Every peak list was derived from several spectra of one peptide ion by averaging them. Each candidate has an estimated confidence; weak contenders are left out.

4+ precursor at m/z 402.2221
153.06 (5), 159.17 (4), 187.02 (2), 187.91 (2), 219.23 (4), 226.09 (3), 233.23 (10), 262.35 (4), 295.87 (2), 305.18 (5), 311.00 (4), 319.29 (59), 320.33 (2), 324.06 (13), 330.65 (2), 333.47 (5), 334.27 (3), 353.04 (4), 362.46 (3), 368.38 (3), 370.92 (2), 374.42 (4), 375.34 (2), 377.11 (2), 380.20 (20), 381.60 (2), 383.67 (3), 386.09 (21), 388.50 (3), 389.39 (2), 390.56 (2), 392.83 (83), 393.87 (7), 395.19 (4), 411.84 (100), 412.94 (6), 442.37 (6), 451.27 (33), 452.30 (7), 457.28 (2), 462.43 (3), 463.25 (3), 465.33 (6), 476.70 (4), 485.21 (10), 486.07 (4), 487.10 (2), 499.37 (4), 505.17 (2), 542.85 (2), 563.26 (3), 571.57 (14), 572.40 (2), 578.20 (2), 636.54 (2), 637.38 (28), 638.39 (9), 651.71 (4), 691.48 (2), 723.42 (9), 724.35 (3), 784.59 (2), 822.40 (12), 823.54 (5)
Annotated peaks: 159.17 imm W, 233.23 b1^2, 319.29 y2^2, 392.83 y3^2, 411.84 b5^2, 442.37 y4^2, 451.27 y1, 452.30 y1+i, 465.33 b1, 485.21 b6^2, 499.37 y5^2, 542.85 y6^2, 571.57 y7^2, 637.38 y2, 638.39 y2+i, 723.42 b4, 724.35 b4+i, 822.40 b5, 823.54 b5+i
Top hit: (itraq8)-C(cam)GSNVFWK(itraq8)
Est. probability: 0.99
Source protein: Photosystem I reaction center subunit N, chloroplastic (PSAN, P49107)
Taxon: Arabidopsis thaliana
Order not shown by the fragments: none

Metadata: This one is from Arabidopsis thaliana. The fragmentation method was CID. Fragments were measured at unit resolution, so match them within 0.5 m/z.